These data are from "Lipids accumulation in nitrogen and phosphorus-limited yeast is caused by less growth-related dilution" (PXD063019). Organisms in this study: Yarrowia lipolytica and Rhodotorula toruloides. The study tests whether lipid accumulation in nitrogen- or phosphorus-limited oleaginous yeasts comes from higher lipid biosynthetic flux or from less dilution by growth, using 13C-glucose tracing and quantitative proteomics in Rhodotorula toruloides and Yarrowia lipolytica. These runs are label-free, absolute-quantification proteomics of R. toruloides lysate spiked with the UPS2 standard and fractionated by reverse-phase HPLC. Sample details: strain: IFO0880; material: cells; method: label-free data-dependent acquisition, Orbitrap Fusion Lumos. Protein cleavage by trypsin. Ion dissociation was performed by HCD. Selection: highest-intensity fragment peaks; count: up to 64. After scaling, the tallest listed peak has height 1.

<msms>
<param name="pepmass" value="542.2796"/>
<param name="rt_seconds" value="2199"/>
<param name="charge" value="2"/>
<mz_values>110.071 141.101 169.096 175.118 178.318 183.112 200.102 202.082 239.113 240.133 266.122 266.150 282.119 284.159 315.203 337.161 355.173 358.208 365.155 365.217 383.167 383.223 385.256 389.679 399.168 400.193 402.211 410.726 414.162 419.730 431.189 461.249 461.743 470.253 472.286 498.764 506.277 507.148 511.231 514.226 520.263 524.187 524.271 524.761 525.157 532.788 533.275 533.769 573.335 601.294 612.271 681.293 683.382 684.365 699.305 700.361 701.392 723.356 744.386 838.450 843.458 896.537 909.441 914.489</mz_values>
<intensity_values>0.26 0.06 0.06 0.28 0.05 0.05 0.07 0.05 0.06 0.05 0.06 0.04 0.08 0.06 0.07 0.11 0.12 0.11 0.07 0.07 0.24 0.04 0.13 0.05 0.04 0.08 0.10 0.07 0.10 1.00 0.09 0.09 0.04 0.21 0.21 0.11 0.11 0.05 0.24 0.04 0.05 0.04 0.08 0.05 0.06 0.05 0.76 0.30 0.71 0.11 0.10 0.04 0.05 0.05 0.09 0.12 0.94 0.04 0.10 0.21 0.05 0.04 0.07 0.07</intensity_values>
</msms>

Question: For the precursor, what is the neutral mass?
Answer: 1082.545 Da. Working: subtract the proton mass 1.00728 from the m/z, then multiply by 2.

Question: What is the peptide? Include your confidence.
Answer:
* SGTHQTSPIR (secure, 99%)

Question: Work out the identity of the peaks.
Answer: 419.73 (y7(2+)); 701.39 (y6); 533.28 (p-H2O(2+)); 573.34 (y5); 533.77 (p-NH3(2+)); 175.12 (y1); 110.07 (immonium H); 383.17 (b4); 470.25 (y8(2+)); 472.29 (y4); 838.45 (y7); 385.26 (y3); 355.17 (a4); 498.76 (y9(2+)); 612.27 (b6); 461.25 (y8-H2O(2+)); 699.31 (b7); 909.44 (b9); 410.73 (y7-H2O(2+)); 365.16 (b4-H2O); 266.12 (internal-HQ); 239.11 (internal-TH); 684.37 (y6-NH3); 683.38 (y6-H2O); 389.68 (b8-H2O(2+)); 681.29 (b7-H2O); 461.74 (y8-NH3(2+))

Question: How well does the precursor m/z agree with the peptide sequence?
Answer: m/z (calc) = 542.2807; error = -2.0 ppm.